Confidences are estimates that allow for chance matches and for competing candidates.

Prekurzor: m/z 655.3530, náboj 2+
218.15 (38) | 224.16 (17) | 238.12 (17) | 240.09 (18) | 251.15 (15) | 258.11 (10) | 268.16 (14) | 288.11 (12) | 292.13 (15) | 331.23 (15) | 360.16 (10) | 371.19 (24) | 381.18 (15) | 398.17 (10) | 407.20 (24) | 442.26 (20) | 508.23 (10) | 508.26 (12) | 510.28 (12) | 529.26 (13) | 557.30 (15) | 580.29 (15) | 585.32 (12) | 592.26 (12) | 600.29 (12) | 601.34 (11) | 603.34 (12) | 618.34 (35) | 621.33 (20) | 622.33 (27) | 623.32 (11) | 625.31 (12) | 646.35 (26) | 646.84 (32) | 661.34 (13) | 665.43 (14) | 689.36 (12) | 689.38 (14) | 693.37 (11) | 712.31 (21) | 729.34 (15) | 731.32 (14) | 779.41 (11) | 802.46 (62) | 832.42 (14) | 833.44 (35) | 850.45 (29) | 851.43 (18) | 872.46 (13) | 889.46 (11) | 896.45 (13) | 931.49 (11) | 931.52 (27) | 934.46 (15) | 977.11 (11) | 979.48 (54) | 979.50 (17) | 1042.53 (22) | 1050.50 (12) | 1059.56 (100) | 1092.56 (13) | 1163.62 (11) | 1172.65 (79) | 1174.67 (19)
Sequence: HLQELASAELAK - 99%
PTMs: none | Molecular formula: C57H96N16O19 | Precursor mass error: -9.4 ppm | Intensity explained: 50% | Cleavages seen: 11 of 11 | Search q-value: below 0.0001 | Species: Homo sapiens | Stretches of unproven order: none
Identified fragments:
218.15 (38) ? | 224.16 (17) ? | 238.12 (17) ? | 240.09 (18) ? | 251.15 (15) b2 | 258.11 (10) int(QE) | 268.16 (14) ? | 288.11 (12) ? | 292.13 (15) ? | 331.23 (15) y3 | 360.16 (10) ? | 371.19 (24) int(LQE) | 381.18 (15) ? | 398.17 (10) ? | 407.20 (24) ? | 442.26 (20) y4-H2O | 508.23 (10) ? | 508.26 (12) b4 | 510.28 (12) ? | 529.26 (13) ? | 557.30 (15) ? | 580.29 (15) ? | 585.32 (12) ? | 592.26 (12) ? | 600.29 (12) ? | 601.34 (11) ? | 603.34 (12) ? | 618.34 (35) y6 | 621.33 (20) b5 | 622.33 (27) ? | 623.32 (11) ? | 625.31 (12) ? | 646.35 (26) parent-H2O^2 | 646.84 (32) parent-NH3^2 | 661.34 (13) ? | 665.43 (14) ? | 689.36 (12) ? | 689.38 (14) y7 | 693.37 (11) ? | 712.31 (21) ? | 729.34 (15) ? | 731.32 (14) ? | 779.41 (11) b7 | 802.46 (62) y8 | 832.42 (14) b8-H2O | 833.44 (35) ? | 850.45 (29) b8 | 851.43 (18) ? | 872.46 (13) ? | 889.46 (11) ? | 896.45 (13) ? | 931.49 (11) ? | 931.52 (27) y9 | 934.46 (15) ? | 977.11 (11) ? | 979.48 (54) b9 | 979.50 (17) ? | 1042.53 (22) y10-NH3 | 1050.50 (12) ? | 1059.56 (100) y10 | 1092.56 (13) b10 | 1163.62 (11) b11 | 1172.65 (79) y11 | 1174.67 (19) ?

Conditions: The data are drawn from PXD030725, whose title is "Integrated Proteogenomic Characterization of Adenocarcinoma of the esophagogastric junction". The biological material was derived from Homo sapiens. Conditions of this sample: material: esophagogastric junction tissue. Digest: trypsin. Spectra were acquired on autoflex.